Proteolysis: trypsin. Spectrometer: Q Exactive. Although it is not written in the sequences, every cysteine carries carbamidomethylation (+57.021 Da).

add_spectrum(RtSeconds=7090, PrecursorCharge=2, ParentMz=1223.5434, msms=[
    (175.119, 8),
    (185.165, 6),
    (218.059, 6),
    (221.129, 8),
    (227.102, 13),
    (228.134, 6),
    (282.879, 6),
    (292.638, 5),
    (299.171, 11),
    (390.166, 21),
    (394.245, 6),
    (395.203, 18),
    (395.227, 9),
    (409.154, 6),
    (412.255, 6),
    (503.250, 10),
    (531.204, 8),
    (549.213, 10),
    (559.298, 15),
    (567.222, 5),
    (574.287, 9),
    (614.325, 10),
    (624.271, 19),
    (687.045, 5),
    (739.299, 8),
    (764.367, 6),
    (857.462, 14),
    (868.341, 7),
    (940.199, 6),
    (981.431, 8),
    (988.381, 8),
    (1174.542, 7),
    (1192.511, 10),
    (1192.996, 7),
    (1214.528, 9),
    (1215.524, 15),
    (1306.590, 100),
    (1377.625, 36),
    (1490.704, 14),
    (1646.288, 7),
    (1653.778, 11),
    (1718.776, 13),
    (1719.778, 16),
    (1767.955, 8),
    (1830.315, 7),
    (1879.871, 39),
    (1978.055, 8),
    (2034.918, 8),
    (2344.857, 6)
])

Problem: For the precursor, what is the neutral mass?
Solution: It is 2445.072 Da, since (m/z − 1.00728) × 2 gives that value.

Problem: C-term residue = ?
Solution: Arginine, i.e. R.

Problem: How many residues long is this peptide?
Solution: A total of 21 residues.

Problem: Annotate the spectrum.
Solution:
175.119 → y1
218.059 → CG internal
221.129 → a2
227.102 → PE internal
390.166 → PEY internal
395.203 → y3
409.154 → b3
503.250 → PEYL internal
549.213 → b5-H2O
567.222 → b5
574.287 → PEYLA internal
624.271 → y5
739.299 → y6
868.341 → y7
981.431 → y8
1192.511 → y10-NH3
1306.590 → y11
1377.625 → y12
1490.704 → y13
1653.778 → y14
1879.871 → y16

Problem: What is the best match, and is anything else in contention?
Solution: TFCGTPEYLAPEVLEDNDYGR (prob. 99%)